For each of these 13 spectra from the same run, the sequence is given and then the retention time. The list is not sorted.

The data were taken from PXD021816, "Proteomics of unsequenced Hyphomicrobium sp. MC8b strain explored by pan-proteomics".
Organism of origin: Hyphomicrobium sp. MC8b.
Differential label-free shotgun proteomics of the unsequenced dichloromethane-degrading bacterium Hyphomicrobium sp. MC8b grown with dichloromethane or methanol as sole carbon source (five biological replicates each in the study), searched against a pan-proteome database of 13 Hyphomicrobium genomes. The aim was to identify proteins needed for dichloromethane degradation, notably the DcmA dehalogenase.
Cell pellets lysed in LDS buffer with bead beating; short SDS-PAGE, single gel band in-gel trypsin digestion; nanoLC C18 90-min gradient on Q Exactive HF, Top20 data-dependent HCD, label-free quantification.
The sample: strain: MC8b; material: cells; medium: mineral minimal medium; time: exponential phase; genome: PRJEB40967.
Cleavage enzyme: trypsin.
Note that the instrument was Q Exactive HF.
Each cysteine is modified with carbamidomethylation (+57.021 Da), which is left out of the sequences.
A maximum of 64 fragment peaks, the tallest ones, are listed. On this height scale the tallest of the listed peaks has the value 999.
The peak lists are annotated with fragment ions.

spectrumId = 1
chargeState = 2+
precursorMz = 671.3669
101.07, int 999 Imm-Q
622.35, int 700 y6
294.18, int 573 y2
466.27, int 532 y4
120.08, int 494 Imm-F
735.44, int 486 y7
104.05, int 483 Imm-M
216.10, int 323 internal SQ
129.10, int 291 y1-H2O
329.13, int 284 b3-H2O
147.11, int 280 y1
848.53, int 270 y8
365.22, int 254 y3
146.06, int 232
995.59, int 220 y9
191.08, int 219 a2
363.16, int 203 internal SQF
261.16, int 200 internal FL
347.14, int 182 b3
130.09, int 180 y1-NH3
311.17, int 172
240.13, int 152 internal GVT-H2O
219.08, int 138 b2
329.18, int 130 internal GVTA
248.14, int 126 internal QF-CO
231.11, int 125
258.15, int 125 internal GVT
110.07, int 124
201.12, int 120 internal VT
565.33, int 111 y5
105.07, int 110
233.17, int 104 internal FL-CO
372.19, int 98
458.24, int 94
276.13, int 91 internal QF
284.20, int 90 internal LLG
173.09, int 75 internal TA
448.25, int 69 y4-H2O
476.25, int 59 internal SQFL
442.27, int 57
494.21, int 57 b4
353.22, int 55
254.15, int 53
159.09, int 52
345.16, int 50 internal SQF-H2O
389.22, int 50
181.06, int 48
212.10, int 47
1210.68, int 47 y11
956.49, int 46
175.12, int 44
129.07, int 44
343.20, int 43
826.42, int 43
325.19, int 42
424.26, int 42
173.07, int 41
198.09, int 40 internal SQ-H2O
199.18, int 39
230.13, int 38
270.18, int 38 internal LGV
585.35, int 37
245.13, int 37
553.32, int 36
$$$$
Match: MSQFLLGVTAFK
Certainty: very high, 99%
RT (min): 80.0

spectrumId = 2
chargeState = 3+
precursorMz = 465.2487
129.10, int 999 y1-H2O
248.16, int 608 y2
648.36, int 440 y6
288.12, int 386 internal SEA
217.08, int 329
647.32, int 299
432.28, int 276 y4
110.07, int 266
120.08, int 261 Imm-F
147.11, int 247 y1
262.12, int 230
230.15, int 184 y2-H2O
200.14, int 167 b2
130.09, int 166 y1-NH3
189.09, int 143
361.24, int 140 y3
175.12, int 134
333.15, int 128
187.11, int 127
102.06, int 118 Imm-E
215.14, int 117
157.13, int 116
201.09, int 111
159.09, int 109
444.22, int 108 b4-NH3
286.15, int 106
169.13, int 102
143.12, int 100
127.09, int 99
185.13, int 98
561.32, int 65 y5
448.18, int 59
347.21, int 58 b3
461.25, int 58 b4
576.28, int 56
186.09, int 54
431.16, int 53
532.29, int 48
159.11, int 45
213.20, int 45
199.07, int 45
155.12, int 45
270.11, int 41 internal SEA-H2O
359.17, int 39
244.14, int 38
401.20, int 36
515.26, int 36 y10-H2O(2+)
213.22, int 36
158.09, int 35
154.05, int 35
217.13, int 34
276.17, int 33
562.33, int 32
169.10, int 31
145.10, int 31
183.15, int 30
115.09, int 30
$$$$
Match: AKFNGDISEALTK
Certainty: very high, 99%
RT (min): 38.0

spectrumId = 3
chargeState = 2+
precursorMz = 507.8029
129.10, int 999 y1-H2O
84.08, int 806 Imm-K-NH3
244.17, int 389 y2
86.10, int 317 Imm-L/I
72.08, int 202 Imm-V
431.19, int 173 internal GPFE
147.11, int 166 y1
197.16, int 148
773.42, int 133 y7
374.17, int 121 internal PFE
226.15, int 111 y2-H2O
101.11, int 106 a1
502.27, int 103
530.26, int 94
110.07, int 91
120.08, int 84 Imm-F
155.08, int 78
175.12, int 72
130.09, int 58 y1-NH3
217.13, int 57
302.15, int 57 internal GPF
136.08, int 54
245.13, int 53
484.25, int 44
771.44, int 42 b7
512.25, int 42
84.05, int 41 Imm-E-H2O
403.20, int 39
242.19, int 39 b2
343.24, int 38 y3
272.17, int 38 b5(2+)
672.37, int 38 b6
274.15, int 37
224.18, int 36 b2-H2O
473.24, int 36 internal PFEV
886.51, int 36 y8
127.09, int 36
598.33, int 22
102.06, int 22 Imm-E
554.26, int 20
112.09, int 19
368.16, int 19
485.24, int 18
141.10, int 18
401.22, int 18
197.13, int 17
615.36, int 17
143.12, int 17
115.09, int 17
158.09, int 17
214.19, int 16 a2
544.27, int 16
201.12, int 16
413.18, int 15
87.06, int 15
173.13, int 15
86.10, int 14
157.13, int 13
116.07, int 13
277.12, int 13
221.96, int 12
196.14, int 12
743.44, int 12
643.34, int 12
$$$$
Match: KIGPFEVPK
Certainty: very high, 99%
RT (min): 41.7

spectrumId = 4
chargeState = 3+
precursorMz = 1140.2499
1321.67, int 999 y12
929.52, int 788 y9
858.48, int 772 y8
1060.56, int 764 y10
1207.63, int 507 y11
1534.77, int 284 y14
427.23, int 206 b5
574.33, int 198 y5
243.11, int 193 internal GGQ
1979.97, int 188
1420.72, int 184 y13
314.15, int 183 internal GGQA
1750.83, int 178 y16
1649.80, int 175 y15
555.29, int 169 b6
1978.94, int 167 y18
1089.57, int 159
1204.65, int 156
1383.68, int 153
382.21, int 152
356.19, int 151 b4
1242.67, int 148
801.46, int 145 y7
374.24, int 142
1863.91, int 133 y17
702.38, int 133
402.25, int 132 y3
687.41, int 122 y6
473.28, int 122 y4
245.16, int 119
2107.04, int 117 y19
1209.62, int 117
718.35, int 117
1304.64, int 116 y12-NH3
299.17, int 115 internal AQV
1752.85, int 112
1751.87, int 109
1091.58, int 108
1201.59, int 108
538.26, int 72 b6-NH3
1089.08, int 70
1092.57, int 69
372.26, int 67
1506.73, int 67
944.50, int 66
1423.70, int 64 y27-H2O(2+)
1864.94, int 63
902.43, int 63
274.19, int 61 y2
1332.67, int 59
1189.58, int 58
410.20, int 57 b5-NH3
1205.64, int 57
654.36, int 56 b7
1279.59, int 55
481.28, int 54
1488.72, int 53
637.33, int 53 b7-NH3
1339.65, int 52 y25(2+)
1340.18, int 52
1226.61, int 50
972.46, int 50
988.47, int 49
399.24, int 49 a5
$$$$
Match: LGGQAQVSGVAGTWKDLTDNVNFMAGNLTAQVR
Certainty: very high, 99%
RT (min): 83.5

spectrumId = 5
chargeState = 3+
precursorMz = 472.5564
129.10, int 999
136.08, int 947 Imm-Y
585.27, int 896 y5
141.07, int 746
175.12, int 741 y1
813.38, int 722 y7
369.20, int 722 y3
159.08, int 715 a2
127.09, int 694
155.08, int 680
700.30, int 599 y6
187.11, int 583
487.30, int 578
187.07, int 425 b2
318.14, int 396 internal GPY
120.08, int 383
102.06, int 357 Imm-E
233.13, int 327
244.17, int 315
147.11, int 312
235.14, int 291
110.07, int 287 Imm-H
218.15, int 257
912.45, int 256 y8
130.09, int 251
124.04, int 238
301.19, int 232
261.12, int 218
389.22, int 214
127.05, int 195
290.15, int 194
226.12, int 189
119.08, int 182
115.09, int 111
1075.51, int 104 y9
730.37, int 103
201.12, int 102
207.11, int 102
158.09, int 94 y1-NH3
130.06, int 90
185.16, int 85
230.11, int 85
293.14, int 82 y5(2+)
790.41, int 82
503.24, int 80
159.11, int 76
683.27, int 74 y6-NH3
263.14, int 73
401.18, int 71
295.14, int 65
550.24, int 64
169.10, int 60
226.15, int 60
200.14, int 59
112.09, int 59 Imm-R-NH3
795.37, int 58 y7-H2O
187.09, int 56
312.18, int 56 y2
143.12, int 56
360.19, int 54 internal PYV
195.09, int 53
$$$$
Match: GEGPYVIDSEGHR
Certainty: very high, 99%
RT (min): 26.9

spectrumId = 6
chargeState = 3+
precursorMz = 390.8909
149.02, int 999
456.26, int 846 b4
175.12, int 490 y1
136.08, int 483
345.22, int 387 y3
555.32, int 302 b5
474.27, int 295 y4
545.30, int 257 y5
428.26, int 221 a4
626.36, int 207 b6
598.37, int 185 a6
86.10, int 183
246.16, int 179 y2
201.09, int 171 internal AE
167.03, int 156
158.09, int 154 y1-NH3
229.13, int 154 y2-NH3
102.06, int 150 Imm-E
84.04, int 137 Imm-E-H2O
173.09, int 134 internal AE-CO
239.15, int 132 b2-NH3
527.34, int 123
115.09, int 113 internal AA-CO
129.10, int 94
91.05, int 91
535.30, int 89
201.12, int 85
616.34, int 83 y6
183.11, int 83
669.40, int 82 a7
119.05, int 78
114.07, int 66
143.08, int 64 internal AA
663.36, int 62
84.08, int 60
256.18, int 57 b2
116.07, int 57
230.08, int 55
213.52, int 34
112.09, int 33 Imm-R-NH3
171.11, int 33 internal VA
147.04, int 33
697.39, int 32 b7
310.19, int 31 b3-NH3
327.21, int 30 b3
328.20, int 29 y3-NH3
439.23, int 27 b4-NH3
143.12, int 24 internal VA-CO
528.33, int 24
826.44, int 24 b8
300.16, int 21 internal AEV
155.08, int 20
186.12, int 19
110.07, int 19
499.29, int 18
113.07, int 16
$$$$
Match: VRAEVAAEVAR
Certainty: very high, 99%
RT (min): 19.6

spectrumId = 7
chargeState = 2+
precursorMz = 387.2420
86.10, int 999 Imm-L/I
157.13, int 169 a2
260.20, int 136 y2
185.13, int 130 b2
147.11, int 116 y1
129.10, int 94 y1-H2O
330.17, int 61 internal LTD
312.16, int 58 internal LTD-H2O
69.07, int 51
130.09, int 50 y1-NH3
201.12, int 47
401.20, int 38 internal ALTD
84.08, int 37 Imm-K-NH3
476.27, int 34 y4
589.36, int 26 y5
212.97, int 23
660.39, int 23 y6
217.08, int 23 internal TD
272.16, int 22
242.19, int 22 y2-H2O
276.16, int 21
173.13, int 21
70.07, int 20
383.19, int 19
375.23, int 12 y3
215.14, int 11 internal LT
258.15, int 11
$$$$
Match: IALTDIK
Certainty: very high, 99%
RT (min): 43.5

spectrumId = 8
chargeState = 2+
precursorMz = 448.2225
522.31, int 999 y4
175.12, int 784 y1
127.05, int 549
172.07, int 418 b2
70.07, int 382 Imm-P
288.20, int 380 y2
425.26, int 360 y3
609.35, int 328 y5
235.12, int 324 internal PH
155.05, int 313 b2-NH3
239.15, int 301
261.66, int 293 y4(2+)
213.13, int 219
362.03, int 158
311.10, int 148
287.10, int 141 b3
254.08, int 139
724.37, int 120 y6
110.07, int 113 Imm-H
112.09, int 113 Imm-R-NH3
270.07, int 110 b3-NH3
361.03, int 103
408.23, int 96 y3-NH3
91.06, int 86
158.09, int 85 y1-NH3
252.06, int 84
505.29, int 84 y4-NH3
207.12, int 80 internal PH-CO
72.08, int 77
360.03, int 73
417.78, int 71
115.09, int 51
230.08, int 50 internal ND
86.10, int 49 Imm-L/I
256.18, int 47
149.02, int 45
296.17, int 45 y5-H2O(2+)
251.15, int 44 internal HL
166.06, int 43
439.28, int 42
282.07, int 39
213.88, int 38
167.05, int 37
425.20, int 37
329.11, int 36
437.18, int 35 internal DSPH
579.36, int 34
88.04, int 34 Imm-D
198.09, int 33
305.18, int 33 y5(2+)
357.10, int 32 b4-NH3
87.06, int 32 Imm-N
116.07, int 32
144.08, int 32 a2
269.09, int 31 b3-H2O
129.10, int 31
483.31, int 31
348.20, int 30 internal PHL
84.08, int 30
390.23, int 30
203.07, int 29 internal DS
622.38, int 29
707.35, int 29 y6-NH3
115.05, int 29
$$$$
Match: GNDSPHLR
Certainty: very high, 99%
RT (min): 8.1

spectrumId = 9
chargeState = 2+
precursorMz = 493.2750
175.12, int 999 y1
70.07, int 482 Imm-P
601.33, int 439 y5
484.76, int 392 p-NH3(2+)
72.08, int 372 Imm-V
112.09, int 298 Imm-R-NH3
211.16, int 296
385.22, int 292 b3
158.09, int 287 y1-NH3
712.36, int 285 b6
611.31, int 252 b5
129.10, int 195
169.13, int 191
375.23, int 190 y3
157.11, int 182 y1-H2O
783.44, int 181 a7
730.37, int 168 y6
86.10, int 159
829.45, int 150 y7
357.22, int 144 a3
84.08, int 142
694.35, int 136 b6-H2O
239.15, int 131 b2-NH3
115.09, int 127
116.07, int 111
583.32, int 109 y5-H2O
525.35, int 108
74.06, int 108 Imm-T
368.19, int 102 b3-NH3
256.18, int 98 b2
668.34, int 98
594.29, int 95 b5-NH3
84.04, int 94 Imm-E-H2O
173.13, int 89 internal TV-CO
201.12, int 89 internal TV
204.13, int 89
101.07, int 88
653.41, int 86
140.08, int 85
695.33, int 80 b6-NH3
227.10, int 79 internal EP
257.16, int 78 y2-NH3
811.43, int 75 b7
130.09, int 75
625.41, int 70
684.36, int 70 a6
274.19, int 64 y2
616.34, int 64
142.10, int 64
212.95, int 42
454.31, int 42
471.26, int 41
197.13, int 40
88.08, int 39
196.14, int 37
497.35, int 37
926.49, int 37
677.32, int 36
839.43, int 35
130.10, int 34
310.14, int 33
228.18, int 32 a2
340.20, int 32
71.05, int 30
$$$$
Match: RVEPETVR
Certainty: very high, 99%
RT (min): 9.7

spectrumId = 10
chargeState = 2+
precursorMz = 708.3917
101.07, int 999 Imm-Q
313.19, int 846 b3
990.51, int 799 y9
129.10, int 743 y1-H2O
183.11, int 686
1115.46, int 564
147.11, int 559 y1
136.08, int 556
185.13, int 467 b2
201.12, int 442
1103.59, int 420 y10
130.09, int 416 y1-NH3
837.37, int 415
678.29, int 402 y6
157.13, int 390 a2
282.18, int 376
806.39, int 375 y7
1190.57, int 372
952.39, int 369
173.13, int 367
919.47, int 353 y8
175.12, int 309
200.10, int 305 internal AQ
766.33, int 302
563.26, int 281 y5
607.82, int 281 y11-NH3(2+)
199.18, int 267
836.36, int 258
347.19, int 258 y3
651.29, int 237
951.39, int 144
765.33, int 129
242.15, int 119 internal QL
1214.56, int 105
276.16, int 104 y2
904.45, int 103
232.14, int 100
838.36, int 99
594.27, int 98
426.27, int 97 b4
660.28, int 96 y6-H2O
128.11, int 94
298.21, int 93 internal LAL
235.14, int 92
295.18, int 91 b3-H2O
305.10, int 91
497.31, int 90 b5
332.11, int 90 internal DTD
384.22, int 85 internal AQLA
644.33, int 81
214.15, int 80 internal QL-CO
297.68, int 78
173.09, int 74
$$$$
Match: LAQLALKDTDAEK
Certainty: very high, 99%
RT (min): 31.9

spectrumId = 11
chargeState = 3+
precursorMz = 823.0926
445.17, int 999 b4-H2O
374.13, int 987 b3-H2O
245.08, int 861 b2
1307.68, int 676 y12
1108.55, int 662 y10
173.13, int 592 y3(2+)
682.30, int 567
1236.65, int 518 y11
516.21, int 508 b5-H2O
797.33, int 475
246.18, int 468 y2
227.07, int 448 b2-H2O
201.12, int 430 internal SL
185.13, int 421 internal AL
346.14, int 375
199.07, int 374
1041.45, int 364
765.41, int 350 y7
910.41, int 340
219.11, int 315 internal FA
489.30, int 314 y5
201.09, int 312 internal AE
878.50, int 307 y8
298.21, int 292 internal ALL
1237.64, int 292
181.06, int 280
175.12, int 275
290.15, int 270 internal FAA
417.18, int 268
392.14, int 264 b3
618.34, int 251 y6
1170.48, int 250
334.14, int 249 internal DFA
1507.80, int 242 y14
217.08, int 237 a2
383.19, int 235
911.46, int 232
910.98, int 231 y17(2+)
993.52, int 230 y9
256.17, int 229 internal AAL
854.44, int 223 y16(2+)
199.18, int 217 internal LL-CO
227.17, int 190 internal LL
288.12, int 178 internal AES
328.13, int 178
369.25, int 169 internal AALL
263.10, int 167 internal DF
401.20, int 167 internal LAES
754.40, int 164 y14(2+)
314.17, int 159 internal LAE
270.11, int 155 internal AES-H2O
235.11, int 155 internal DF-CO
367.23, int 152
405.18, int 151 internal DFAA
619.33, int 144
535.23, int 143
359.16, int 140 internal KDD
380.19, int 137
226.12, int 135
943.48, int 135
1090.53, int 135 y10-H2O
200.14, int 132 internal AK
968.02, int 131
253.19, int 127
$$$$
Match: EDFAALLAESLAKDDLFEGSVVK
Certainty: very high, 99%
RT (min): 87.3

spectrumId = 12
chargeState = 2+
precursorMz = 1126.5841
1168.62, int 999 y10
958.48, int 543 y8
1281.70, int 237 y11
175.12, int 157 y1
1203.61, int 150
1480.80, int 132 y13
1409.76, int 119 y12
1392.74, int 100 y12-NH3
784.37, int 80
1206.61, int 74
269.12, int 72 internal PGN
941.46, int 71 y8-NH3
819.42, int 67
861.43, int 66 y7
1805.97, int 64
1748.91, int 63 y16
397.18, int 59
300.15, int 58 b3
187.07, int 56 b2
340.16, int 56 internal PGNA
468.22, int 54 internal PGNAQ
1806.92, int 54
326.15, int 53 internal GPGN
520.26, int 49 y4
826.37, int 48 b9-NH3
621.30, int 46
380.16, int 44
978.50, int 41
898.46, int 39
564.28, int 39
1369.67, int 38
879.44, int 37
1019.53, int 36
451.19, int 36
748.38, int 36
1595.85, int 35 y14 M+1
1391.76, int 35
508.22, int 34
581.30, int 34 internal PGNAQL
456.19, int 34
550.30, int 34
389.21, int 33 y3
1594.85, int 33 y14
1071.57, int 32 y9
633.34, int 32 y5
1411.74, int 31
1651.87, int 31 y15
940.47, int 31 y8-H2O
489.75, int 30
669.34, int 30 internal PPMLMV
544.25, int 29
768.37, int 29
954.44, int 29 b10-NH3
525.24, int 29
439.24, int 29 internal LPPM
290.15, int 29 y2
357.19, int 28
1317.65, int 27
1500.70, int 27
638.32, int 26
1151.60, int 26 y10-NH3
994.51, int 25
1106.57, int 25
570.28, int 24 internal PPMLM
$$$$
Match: GELFGPGNAQLPLPPMLMVDR
Certainty: very high, 99%
RT (min): 86.8

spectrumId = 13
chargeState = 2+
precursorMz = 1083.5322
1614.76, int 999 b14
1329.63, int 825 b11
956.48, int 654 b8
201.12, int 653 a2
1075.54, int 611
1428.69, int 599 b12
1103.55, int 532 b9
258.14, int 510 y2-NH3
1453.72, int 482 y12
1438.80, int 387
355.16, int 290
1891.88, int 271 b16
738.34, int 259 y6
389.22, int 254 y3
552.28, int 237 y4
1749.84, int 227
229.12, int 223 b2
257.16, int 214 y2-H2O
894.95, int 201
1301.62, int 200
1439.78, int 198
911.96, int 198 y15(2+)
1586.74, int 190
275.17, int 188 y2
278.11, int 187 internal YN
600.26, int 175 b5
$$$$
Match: DIDQQLSRFPEVGEYNQK
Certainty: very high, 99%
RT (min): 64.1